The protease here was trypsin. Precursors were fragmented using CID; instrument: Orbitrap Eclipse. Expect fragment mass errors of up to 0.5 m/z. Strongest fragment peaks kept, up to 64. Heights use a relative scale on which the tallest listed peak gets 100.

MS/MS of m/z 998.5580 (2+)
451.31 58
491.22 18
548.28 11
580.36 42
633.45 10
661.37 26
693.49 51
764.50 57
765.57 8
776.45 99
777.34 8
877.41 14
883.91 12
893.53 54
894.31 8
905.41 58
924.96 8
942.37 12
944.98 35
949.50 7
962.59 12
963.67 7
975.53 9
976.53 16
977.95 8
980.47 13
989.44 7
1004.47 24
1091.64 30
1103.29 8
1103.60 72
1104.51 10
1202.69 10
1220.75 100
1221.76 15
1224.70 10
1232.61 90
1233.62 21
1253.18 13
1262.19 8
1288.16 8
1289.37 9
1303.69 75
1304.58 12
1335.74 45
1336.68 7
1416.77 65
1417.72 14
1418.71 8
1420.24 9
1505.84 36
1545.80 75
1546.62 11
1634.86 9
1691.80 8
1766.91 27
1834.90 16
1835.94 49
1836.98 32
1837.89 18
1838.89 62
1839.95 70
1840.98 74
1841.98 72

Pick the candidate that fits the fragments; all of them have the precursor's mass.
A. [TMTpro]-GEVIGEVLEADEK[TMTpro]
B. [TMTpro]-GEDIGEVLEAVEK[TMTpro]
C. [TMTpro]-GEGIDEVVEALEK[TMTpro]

C
In terms of matched b and y ions, the counts are 7 for A, 12 for B and 21 for C.

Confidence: firm
Marked peaks: y1 = 451.31, y2 = 580.36, y3 = 693.49, y4 = 764.50, y5 = 893.53, y7 = 1091.64, y8 = 1220.75, y9 = 1335.74, y11 = 1505.84, y12 = 1634.86, b2 = 491.22, b3 = 548.28, b4 = 661.37, b5 = 776.45, b6 = 905.41, b7 = 1004.47, b8 = 1103.60, b9 = 1232.61, b10 = 1303.69, b11 = 1416.77, b12 = 1545.80, y6-NH3 = 975.53, y8-H2O = 1202.69, a4 = 633.45, a7 = 976.53, parent-H2O++ = 989.44, y4 isotope = 765.57, b5 isotope = 777.34, b8 isotope = 1104.51, y8 isotope = 1221.76, b9 isotope = 1233.62, b10 isotope = 1304.58, y9 isotope = 1336.68, b11 isotope = 1417.72, b12 isotope = 1546.62